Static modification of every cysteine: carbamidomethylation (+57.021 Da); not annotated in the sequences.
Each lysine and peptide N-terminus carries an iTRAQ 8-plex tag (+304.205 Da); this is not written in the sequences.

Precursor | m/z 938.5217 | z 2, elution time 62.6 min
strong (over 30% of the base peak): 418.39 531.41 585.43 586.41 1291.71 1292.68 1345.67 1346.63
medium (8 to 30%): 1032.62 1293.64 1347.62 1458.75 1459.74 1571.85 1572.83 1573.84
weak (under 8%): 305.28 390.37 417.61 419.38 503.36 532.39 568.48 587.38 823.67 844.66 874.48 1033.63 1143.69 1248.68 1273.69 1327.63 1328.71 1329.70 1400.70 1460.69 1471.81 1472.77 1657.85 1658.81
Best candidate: LLPSEGTSSDPVTLR (90%)
Mods: only the fixed ones; Elemental formula: C74[13C]7H138N21[15N]O28; Error: +1.7 ppm; Explained intensity: 88%; Backbone bonds with an ion: 6 of 14; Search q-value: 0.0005; Protein match: E3 ubiquitin-protein ligase AMFR (Amfr, A0A0G2K437); Residues: 738-752; Residues the ladder does not order: S4-E5, G6-T7, S8-D10, P11-R15
Annotated peaks: 390.37 [a1]; 418.39 [b1]; 419.38 [b1 isotope]; 503.36 [a2]; 531.41 [b2]; 532.39 [b2 isotope]; 568.48 [y5-NH3]; 585.43 [y5]; 586.41 [y5 isotope]; 844.66 [b5]; 874.48 [y8]; 1032.62 [y10]; 1033.63 [y10 isotope]; 1143.69 [y11-H2O]; 1248.68 [y12]; 1273.69 [b10-H2O]; 1291.71 [b10]; 1292.68 [b10 isotope]; 1327.63 [y13-H2O]; 1328.71 [y13-NH3]; 1345.67 [y13]; 1346.63 [y13 isotope]; 1458.75 [y14]; 1459.74 [y14 isotope]; 1571.85 [b13-NH3]; 1572.83 [b13-NH3 isotope]

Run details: Organism(s): Rattus rattus. The sample was digested using trypsin. The spectra come from LTQ Orbitrap Velos, and fragmentation was by CID. Fragment tolerance: 0.5 m/z.